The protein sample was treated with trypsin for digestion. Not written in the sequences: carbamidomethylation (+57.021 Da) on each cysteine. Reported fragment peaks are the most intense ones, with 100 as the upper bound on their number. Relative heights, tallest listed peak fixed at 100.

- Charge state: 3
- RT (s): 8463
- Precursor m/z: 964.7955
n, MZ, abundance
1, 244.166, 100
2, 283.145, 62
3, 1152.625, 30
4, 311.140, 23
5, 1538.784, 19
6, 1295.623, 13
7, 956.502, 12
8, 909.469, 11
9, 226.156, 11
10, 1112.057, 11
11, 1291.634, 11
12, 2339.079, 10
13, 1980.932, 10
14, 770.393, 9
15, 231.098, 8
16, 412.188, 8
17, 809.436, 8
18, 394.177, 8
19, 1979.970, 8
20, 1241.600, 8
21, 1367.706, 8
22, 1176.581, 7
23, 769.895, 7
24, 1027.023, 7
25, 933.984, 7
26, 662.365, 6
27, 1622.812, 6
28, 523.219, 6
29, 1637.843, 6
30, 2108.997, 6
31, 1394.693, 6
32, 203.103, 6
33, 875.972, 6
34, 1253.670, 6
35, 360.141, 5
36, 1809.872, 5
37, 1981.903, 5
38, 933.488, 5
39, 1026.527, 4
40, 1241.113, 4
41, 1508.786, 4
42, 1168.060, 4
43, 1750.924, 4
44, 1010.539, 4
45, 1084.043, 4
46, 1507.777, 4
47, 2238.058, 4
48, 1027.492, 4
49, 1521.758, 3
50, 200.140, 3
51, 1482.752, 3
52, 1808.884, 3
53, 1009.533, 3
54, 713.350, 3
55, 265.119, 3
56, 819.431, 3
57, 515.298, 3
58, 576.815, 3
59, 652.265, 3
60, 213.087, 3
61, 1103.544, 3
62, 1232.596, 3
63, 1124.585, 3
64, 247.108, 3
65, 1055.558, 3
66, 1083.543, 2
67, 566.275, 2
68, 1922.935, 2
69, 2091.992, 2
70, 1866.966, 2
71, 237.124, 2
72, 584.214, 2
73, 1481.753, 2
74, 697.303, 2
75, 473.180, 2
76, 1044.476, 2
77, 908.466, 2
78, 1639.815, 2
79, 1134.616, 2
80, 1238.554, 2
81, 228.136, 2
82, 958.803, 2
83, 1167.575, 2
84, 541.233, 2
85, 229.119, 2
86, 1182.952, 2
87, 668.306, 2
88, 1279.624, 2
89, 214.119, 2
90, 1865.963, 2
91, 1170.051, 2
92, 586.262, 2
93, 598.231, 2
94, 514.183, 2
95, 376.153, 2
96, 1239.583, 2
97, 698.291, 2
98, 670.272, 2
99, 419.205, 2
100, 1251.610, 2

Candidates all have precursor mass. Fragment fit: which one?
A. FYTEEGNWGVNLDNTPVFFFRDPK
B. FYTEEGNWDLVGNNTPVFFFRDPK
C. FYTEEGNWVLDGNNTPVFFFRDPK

B, FYTEEGNWDLVGNNTPVFFFRDPK. Series b and y, matched ions: 23 for A, 29 for B and 26 for C.

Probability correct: 0.99
Fragment ions: 244.166 is y2 | 283.145 is a2 | 1152.625 is y9 | 311.140 is b2 | 1538.784 is y13 | 956.502 is y7 | 226.156 is y2-H2O | 1112.057 is y19^2+ | 1291.634 is y22^2+ | 770.393 is y13^2+ M+1 | 231.098 is internal TE | 412.188 is b3 | 809.436 is y6 | 394.177 is b3-H2O | 1367.706 is y11 | 1176.581 is y20^2+ | 769.895 is y13^2+ | 1027.023 is y17^2+ M+1 | 933.984 is y16^2+ M+1 | 662.365 is y5 | 523.219 is b4-H2O | 1637.843 is y14 | 203.103 is internal TE-CO | 875.972 is y15^2+ | 1253.670 is y10 | 360.141 is internal TEE | 933.488 is y16^2+ | 1026.527 is y17^2+ | 1241.113 is y21^2+ | 1168.060 is y20-NH3^2+ | 1750.924 is y15 | 1084.043 is y18^2+ M+1 | 1521.758 is y13-NH3 | 1482.752 is y12 M+1 | 265.119 is internal YT | 819.431 is y14^2+ | 515.298 is y4 | 576.815 is y9^2+ | 652.265 is b5-H2O | 213.087 is internal DP | 1103.544 is y19-NH3^2+ | 1232.596 is y21-NH3^2+ | 247.108 is internal YT-H2O | 1055.558 is y8 | 1083.543 is y18^2+ | 566.275 is internal FFRD | 1866.966 is y16 M+1 | 237.124 is internal YT-CO | 1481.753 is y12 | 473.180 is internal GNWD | 1134.616 is y9-H2O | 958.803 is precursor-H2O^3+ | 1167.575 is y20-H2O^2+ | 541.233 is b4 | 229.119 is internal DL | 1865.963 is y16 | 670.272 is b5 | 419.205 is internal FRD